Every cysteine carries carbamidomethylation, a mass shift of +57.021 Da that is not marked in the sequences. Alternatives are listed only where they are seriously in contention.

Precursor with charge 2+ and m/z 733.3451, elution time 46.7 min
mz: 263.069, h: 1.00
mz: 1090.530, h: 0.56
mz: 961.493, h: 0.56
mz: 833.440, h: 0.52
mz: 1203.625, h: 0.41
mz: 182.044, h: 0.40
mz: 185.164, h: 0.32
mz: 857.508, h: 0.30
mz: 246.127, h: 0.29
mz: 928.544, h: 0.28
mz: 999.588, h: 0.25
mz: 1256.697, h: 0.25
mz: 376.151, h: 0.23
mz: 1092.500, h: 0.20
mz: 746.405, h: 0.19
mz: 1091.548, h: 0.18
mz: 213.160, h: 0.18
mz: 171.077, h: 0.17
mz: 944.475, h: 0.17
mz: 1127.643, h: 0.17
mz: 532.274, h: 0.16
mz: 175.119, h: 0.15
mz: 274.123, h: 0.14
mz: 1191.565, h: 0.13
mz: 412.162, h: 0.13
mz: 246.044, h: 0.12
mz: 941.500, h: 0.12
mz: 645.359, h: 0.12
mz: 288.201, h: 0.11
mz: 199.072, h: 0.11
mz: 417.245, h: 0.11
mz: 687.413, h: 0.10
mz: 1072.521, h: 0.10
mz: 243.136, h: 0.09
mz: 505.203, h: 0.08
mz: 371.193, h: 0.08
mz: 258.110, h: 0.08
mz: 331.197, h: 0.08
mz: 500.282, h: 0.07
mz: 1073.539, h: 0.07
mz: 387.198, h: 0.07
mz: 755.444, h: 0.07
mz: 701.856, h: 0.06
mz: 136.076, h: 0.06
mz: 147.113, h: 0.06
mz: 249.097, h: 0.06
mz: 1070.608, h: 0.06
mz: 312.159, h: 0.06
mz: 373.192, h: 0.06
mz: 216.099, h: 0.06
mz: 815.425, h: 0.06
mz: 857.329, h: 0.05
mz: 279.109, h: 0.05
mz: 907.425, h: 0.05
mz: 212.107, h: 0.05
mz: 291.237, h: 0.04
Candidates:
1. DM(ox)LEQSTIDEIR, very strong
Modified residues: oxidation on M2
Elemental formula: C59H100N16O25S
Calculated monoisotopic mass: 1464.6766 Da
Backbone bonds with an ion: 10 of 11
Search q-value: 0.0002
From protein: DNA, SC005 (AO090005000169, Q2UT40)
Location: 303-314
Measured neutral mass: 1464.676 Da
Residues whose order the peaks leave open: D1-M2
Assignments:
- 175.119: y(1)
- 288.201: y(2)
- 417.245: y(3)
- 532.274: y(4)
- 645.359: y(5)
- 746.405: y(6)
- 833.440: y(7)
- 961.493: y(8)
- 1090.530: y(9)
- 1203.625: y(10)
- 263.069: b(2)
- 376.151: b(3)
- 505.203: b(4)
- 815.425: y(7)-H2O
- 944.475: y(8)-NH3
- 1072.521: y(9)-H2O
- 199.072: b(2)-CH4SO
- 216.099: QS internal
- 243.136: LE internal
- 258.110: EQ internal
- 371.193: LEQ internal

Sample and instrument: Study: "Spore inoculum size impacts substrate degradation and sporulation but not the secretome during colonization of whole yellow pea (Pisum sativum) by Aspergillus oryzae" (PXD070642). The study's record names Lathyrus oleraceus and Aspergillus oryzae RIB40. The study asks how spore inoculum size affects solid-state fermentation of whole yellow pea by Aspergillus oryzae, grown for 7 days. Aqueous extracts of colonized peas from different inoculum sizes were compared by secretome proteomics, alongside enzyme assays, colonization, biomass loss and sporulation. Conditions of this sample: material: aqueous extract of colonized pea; time: 7 days; medium: whole yellow pea (solid-state fermentation). The protein sample was treated with trypsin for digestion. Mass spectrometer used: Orbitrap Exploris 480.